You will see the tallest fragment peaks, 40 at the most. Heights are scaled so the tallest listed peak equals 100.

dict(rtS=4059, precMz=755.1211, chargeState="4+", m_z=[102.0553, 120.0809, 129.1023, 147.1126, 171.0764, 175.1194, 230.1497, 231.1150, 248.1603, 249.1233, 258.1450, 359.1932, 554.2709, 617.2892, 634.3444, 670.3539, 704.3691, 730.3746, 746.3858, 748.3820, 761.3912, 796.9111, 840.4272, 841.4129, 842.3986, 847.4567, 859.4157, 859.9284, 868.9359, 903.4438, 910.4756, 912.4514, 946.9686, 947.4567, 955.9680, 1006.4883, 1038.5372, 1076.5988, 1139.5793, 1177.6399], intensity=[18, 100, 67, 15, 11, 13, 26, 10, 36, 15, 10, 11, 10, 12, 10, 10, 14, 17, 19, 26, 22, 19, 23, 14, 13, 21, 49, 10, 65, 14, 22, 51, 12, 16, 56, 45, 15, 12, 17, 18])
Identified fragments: y1 +K at 147.1126; y2 +T at 248.1603; y6 at 634.3444; y7 +N at 748.3820; y8 +V at 847.4567; y10 +TK at 1076.5988; y11 +T at 1177.6399; y13 2+ +TE at 704.3691; y14 2+ +N at 761.3912; y15 2+ +A at 796.9111; y16 2+ +S at 840.4272; y17 2+ +G at 868.9359; y18 2+ +S at 912.4514; y19 2+ +S at 955.9680; b2 +TK at 230.1497; b6 at 617.2892; b7 +L at 730.3746; b8 +E at 859.4157; b9 +F at 1006.4883; b10 2+ +T at 554.2709; y1-H2O at 129.1023; y3-H2O at 359.1932; y17-H2O 2+ at 859.9284; y18-H2O 2+ at 903.4438; y19-H2O 2+ at 946.9686; y19-NH3 2+ at 947.4567; b8-H2O at 841.4129; internal FT-H2O at 231.1150; internal FT at 249.1233; internal GSL at 258.1450; imm. E at 102.0553; imm. F at 120.0809
Call: TKSENGLEFTSSGSANTETTKVNGSLETK
P(correct): 99%
Chemical formula: C124H205N35O52; Monoisotopic mass: 3016.4473 Da; Precursor error: +2.7 ppm; Bond coverage: 19 of 28; Protein match: Non-selective voltage-gated ion channel VDAC1 (Vdac1, Q60932); Protein positions: 46-74; Measured neutral mass: 3016.455 Da; Order not fixed by the main ion series: T1-K2, S3-G6, T17-E18, T20-K21, G24-E27

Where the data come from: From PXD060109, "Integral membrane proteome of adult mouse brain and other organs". The sample originates from Mus musculus. Sample conditions: genotype: wild type; material: lung; extract: integral membrane fraction (carbonate-extracted); time: adult. The digest was prepared with trypsin.